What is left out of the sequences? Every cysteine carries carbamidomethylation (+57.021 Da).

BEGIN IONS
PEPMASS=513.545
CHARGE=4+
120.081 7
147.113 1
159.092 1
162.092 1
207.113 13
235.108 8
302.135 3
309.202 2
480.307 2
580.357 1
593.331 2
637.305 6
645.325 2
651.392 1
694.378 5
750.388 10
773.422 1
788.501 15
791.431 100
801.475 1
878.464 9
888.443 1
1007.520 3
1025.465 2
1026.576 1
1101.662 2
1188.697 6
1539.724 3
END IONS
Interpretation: K(+8)AQDEGLLSDVVPFK(+8)VPGK(+8)
Confidence: highly likely, 90%
Alternatives: none close
PTMs: a heavy SILAC label on K1, a heavy SILAC label on K15 and a heavy SILAC label on K19; Protein's organism: Homo sapiens; Order not fixed by the main ion series: K1-G6, D10-V12, P13-V16, P17-K19
Interpreted peaks: 309.202: y3, 788.501: y7, 1101.662: y10, 1188.697: y11, 651.392: y12++, 637.305: b6, 750.388: b7, 302.135: SDV internal, 480.307: VPFK(+8) internal, 120.081: immonium F

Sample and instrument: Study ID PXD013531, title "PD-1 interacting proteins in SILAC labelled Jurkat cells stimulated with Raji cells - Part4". The sample analysed here came from Homo sapiens. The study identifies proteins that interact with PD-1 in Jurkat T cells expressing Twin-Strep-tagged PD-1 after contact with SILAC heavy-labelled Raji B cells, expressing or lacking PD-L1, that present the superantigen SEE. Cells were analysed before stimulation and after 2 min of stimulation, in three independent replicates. The sample: strain: Jurkat T cells with heavy-labelled Raji B cells; material: PD-1-OST affinity-purified complexes from cell lysate; extract: Strep-Tactin affinity purification. The proteins had been digested by trypsin. The mass spectrometer was Orbitrap Fusion Lumos. The software merged each recognised isotope cluster into one peak at charge 1.